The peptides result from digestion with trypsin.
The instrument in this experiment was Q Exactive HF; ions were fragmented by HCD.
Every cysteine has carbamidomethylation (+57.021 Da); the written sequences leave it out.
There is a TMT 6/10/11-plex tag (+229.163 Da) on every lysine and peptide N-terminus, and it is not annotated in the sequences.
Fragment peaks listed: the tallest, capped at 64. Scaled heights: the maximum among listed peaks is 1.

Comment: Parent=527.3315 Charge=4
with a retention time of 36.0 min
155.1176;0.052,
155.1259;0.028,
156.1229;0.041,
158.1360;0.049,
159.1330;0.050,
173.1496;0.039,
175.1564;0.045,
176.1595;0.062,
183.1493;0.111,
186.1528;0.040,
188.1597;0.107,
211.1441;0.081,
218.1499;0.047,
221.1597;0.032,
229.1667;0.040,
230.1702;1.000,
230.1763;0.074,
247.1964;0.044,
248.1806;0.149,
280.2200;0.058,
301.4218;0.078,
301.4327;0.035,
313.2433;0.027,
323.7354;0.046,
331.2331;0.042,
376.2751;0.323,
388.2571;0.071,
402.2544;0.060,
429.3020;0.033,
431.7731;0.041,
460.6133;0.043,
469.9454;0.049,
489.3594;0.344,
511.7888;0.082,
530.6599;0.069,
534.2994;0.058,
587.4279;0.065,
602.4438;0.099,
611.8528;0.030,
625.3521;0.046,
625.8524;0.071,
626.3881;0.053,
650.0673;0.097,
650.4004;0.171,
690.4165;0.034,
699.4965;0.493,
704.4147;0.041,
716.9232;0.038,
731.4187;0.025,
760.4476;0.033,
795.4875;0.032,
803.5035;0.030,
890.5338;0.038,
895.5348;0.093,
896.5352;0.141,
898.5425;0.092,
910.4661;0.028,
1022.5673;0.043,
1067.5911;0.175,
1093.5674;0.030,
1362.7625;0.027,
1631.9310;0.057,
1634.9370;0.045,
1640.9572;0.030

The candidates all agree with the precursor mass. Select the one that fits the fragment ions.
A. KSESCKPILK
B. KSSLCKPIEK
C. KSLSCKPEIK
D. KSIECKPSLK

KSESCKPILK, listed as A. Count the b and y ions that match: 11 for A, 4 for B, 5 for C and 5 for D.

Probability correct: 0.90
Peak identities: 376.2751 = y1 +K | 489.3594 = y2 +L | 602.4438 = y3 +I | 699.4965 = y4 +P | 760.4476 = y9^2 | 587.4279 = b1 +K | 803.5035 = b3 +SE | 402.2544 = b3^2 | 890.5338 = b4 +S | 704.4147 = b6^2 +CK | 469.9454 = b6^3 | 230.1702 = whole tag